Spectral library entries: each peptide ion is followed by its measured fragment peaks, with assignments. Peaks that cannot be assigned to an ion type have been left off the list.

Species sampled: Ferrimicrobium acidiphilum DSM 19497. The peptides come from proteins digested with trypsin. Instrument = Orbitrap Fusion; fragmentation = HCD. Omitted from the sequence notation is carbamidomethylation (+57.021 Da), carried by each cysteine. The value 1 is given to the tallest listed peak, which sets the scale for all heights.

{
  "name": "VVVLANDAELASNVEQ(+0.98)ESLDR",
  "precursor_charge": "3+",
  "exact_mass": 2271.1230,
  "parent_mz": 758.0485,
  "peakList": {"171.149": [0.20, "a2"],"175.119": [0.08, "y1"],"199.144": [0.26, "b2"],"202.083": [0.03, "internal SN"],"290.146": [0.08, "y2"],"298.213": [0.18, "b3"],"301.114": [0.03, "internal AND"],"301.151": [0.04, "y5-H2O^2+"],"411.297": [0.06, "b4"],"482.335": [0.05, "b5"],"490.262": [0.19, "y4"],"619.305": [0.20, "y5"],"711.407": [0.04, "b7"],"748.347": [0.36, "y6"],"859.387": [0.09, "y7-H2O"],"877.391": [1.00, "y7"],"887.383": [0.05, "y16-NH3^2+"],"894.458": [0.09, "b9-NH3"],"911.485": [0.30, "b9"],"922.416": [0.04, "y17-H2O^2+"],"922.909": [0.05, "y17-NH3^2+"],"976.460": [0.24, "y8"],"979.451": [0.04, "y18-NH3^2+"],"1024.570": [0.16, "b10"],"1090.501": [0.24, "y9"],"1095.601": [0.10, "b11"],"1159.523": [0.06, "y10-H2O"],"1160.510": [0.11, "y10-NH3"],"1164.627": [0.05, "b12-H2O"],"1177.531": [0.37, "y10"],"1231.547": [0.08, "y11-NH3"],"1248.572": [0.29, "y11"],"1361.649": [0.11, "y12"]}
}
ID confidence: 0.99